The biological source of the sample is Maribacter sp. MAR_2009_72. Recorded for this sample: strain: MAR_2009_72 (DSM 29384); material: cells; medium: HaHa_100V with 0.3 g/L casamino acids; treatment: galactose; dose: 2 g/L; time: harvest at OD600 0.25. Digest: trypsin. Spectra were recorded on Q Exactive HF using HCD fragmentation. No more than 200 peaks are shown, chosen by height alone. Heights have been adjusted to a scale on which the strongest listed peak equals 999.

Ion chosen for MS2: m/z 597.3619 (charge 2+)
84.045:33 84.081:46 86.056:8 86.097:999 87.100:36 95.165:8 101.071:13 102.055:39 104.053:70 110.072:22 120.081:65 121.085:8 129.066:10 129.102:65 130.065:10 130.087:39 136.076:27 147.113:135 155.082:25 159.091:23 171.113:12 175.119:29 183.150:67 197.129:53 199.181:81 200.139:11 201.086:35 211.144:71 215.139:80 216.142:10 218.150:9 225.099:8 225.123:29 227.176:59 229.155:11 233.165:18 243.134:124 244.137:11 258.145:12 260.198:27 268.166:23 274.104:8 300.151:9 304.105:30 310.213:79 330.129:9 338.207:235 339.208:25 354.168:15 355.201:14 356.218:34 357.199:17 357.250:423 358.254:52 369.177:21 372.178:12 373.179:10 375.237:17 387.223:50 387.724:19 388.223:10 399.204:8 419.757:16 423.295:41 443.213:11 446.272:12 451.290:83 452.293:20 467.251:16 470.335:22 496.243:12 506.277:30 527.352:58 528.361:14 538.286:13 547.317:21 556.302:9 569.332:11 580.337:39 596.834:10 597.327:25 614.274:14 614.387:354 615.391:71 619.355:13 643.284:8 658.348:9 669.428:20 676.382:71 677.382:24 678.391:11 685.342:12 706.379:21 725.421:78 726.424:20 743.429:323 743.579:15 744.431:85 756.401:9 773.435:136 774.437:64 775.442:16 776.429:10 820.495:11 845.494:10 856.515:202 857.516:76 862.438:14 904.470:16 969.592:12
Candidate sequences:
1. (-17.03)-QIILESGLPIK [99%]
Modifications: cyclisation to pyroglutamate on the N-terminus; Theoretical neutral mass: 1192.7067 Da; Precursor mass error: +2.1 ppm; Share of listed intensity explained: 78%; Backbone bonds with an ion: 9 of 10; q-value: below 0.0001
Ions assigned: 147.113 = y1, 260.198 = y2, 357.250 = y3, 470.335 = y4, 527.352 = y5, 614.387 = y6, 743.429 = y7, 856.515 = y8, 969.592 = y9, 225.123 = b2, 338.207 = b3, 451.290 = b4, 580.337 = b5, 129.102 = y1-H2O, 130.087 = y1-NH3, 725.421 = y7-H2O, 419.757 = y8-H2O 2+, 706.379 = b7-H2O, 84.045 = a1, 197.129 = a2, 310.213 = a3, 423.295 = a4, 171.113 = internal GL, 183.150 = internal LP-CO, 199.181 = internal II-CO, 211.144 = internal LP, 215.139 = internal LE-CO, 227.176 = internal II, 243.134 = internal LE, 258.145 = internal SGL, 268.166 = internal GLP, 274.104 = internal ESG, 355.201 = internal SGLP, 356.218 = internal ILE, 84.081 = immonium K-NH3, 86.097 = immonium L/I, 101.071 = immonium Q, 102.055 = immonium E, 87.100 = immonium L/I isotope, 216.142 = internal LE-CO isotope, 244.137 = internal LE isotope, 339.208 = b3 isotope, 358.254 = y3 isotope, 452.293 = b4 isotope, 615.391 = y6 isotope, 726.424 = y7-H2O isotope, 744.431 = y7 isotope, 857.516 = y8 isotope